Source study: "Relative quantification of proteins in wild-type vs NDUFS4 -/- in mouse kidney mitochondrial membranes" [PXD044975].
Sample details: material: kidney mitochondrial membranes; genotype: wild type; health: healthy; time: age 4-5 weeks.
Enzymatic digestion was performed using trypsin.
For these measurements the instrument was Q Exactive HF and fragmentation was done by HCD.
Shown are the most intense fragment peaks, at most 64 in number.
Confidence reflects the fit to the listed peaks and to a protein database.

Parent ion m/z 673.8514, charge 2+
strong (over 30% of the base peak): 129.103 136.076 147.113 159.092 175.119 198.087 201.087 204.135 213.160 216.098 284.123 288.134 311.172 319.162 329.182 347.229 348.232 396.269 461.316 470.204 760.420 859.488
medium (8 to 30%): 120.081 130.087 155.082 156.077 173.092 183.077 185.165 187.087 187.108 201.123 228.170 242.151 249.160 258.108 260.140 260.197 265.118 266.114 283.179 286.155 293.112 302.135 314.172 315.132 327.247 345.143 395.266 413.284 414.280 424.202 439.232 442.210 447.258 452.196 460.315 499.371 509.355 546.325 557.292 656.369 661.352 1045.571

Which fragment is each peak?
y1-18 = 129.10, y1-17 = 130.09, y1 = 147.11, Imm-W = 159.09, a2 = 173.09, b2-18 = 183.08, y2-17 = 187.11, b2 = 201.09, y2 = 204.14, b3-18 = 284.12, b3 = 302.14, int(VVD) = 314.17, y3 = 319.16, y4 = 447.26, b4-18 = 470.20, y5 = 546.33, y6 = 661.35, y7 = 760.42, y8 = 859.49, y9 = 1045.57

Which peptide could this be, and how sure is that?
#1 EATWVVDVKN(+0.98)GK | 99%

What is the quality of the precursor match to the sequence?
A theoretical m/z of 673.8512 puts the error at +0.3 ppm.